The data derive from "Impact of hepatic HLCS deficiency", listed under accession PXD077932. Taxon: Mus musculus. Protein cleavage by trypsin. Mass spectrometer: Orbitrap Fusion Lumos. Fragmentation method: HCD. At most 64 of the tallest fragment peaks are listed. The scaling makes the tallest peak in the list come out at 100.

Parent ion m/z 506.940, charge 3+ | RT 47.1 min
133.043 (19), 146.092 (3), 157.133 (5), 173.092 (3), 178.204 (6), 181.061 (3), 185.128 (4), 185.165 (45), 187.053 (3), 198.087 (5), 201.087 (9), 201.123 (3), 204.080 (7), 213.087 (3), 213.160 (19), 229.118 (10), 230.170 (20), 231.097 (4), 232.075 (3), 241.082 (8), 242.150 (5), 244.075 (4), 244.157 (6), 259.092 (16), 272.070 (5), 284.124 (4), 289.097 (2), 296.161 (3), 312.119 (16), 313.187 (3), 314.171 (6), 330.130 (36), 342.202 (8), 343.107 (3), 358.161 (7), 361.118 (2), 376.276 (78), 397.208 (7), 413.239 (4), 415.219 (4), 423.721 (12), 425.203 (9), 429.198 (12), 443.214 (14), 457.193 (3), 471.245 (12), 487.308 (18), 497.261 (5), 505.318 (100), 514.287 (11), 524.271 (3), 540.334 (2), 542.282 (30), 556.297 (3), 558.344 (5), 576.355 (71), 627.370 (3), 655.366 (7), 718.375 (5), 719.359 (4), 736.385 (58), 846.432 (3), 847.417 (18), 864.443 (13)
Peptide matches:
* LVEEAIQC[+57.0215]AEK[+229.1629] (very high)
Matched intensity: 91%
Backbone bonds with an ion: 9 of 10
Protein: Enoyl-CoA hydratase, mitochondrial (Echs1, Q8BH95)
Species: Mus musculus
Stretches of unproven order: L1-V2
Ion assignments: 505.318 y2, 376.276 y1, 576.355 y3, 736.385 y4, 185.165 a2, 330.130 internal-EEA, 542.282 b5, 230.170 cleaved tag, 213.160 b2, 133.043 imm. C(cam), 847.417 y5-NH3, 487.308 y2-H2O, 312.119 internal-EEA-H2O, 259.092 internal-EE, 443.214 internal-EEAI, 864.443 y5, 423.721 y5-H2O^2, 471.245 b4, 429.198 internal-VEEA, 514.287 a5, 229.118 internal-VE, 201.087 internal-EA, 342.202 b3, 241.082 internal-EE-H2O, 358.161 internal-VEE, 655.366 b6, 204.080 internal-C[+57.0215]A-CO, 314.171 internal-EAI, 244.157 y2-H2O^2, 558.344 y3-H2O, 157.133 internal-AI-CO, 718.375 y4-H2O, 242.150 internal-IQ, 185.128 internal-AI, 719.359 y4-NH3, 231.097 internal-EE-CO, 313.187 internal-AIQ, 627.370 a6, 846.432 y5-H2O, 343.107 internal-C[+57.0215]AE-H2O, 232.075 internal-C[+57.0215]A, 524.271 b5-H2O, 173.092 internal-EA-CO, 201.123 internal-VE-CO, 296.161 internal-EAI-H2O, 289.097 internal-QC[+57.0215], 361.118 internal-C[+57.0215]AE